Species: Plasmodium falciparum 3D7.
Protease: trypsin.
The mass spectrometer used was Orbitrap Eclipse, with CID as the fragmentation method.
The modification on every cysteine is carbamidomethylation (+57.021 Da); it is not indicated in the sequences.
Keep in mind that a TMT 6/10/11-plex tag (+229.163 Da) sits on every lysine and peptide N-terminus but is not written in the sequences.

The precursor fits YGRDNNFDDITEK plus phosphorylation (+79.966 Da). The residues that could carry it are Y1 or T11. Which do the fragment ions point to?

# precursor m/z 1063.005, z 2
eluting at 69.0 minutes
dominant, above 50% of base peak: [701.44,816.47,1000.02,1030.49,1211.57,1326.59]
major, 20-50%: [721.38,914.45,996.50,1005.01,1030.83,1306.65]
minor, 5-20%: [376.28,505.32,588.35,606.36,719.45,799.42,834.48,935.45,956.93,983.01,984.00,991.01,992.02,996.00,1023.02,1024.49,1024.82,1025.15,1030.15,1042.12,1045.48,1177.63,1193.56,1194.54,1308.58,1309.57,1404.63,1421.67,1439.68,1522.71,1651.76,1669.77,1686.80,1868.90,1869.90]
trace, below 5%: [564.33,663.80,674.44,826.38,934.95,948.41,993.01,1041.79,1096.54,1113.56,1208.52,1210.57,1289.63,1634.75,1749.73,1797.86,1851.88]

It sits on T11: YGRDNNFDDIT[+79.9663]EK. Take b4 at 721.38, b8 at 1211.57 and b9 at 1326.59: this evidence fits T11 and not Y1.

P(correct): 99%
Marked peaks: y1 376.28, y2 505.32, y4 799.42, y5 914.45, y9 1404.63, b3 606.36, b4 721.38, b7 1096.54, b8 1211.57, b9 1326.59, b9^2 663.80, b10 1439.68, b12 1749.73, y4-H3PO4 701.44, y5-H3PO4 816.47, y9-H3PO4 1306.65, b8-H2O 1193.56, b8-NH3 1194.54, b9-H2O 1308.58, b9-NH3 1309.57, b10-H2O 1421.67, b11-H3PO4 1522.71, b12-H3PO4 1651.76, b12-H3PO4^2 826.38